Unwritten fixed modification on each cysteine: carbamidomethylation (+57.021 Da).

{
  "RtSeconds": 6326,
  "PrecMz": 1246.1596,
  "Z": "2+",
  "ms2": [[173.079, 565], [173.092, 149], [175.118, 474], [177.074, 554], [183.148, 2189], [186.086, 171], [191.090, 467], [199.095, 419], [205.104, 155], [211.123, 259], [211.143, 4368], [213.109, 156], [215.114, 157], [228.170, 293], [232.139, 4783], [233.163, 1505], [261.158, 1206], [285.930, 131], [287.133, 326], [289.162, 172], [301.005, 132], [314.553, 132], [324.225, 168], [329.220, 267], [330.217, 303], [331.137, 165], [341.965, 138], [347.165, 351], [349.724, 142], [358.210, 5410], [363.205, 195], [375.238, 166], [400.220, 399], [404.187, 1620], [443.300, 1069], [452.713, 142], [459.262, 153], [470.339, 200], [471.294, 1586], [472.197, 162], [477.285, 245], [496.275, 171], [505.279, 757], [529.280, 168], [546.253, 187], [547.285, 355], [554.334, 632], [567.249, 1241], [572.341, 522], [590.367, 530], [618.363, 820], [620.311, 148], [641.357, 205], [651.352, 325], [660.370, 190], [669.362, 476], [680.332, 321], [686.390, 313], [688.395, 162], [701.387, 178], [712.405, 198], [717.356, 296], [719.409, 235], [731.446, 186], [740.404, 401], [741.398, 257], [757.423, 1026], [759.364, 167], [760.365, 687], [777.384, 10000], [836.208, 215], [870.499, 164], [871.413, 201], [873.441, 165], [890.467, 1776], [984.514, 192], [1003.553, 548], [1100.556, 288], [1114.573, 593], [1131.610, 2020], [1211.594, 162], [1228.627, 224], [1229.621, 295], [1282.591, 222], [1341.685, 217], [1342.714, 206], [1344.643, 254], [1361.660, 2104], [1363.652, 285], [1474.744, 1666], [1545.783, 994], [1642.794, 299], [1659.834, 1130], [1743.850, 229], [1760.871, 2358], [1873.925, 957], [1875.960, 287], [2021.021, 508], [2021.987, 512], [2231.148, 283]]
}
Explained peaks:
y1	175.118
y2	232.139
y3	347.165
y4	404.187
y5	567.249
y6	680.332
y7	777.384
y8	890.467
y9	1003.553
y10	1131.610
y12	1361.660
y13	1474.744
y14	1545.783
y15	1659.834
y16	1760.871
y18	2021.021
y20	2231.148
b2	261.158
b3	358.210
b4	471.294
b5	618.363
b6	731.446
y2-NH3	215.114
y7-NH3	760.365
y8-NH3	873.441
y10-NH3	1114.573
y11-H2O	1228.627
y12-NH3	1344.643
y15-NH3	1642.794
y16-NH3	1743.850
a2	233.163
a3	330.217
a4	443.300
a5	590.367
int(IP-CO)	183.148
int(NA)	186.086
int(IP)	211.143
int(TNA)	287.133
int(IPL)	324.225
int(ITNA)	400.220
int(PLYGD)	546.253
int(PLFIT)	572.341
y11-H2O+i	1229.621
Ranked matches:
  FIPLFITNAIDDQLLPLYGDGR: almost certain
Modifications: none; Formula: C117H179N27O33; Explained intensity: 78%; Cleavages seen: 19 of 21; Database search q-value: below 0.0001

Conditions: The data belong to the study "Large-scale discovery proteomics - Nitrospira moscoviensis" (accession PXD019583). The biological source of the sample is Nitrospira moscoviensis. The peptides come from proteins digested with trypsin. The spectra were recorded on Q Exactive.